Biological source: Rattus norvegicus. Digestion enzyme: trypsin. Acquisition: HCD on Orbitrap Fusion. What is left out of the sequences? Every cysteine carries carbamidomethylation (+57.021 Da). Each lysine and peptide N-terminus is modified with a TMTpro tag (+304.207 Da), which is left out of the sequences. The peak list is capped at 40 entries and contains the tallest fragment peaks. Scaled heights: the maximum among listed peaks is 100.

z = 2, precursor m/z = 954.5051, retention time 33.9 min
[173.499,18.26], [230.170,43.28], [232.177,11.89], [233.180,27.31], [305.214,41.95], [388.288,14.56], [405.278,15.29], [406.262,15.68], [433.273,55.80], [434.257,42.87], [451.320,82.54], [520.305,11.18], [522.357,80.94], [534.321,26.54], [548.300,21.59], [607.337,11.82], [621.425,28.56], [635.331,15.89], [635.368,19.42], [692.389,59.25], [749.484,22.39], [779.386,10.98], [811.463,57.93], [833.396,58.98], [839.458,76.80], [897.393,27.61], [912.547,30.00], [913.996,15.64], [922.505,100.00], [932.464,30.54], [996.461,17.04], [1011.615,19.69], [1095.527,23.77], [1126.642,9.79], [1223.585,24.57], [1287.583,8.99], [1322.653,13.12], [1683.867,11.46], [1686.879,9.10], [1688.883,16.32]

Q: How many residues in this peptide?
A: 11 residues long.

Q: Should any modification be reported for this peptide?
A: Yes. Reportable: oxidation on M4.

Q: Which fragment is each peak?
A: whole tag 305.214, a1+ 406.262, b1+ 434.257, y1+ 451.320, a2+ 520.305, y2+ 522.357, b2+ 548.300, a3+ 607.337, y3+ 621.425, b3+ 635.331, y4+ 749.484, b5-CH4SO+ 833.396, b5+ 897.393, y5+ 912.547, prec-CH4SO++ 922.505, b6-CH4SO+ 932.464, b6+ 996.461, y6+ 1011.615, b7-CH4SO+ 1095.527, y7+ 1126.642, b8-CH4SO+ 1223.585, b8+ 1287.583, b9-CH4SO+ 1322.653

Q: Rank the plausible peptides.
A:
  ENSM[Oxidation]DVYQVAK: 99%

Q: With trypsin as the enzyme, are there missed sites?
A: No site was missed.

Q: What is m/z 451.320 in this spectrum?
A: m/z 451.320 is due to y1+, that is, the last residue (K), charge 1+.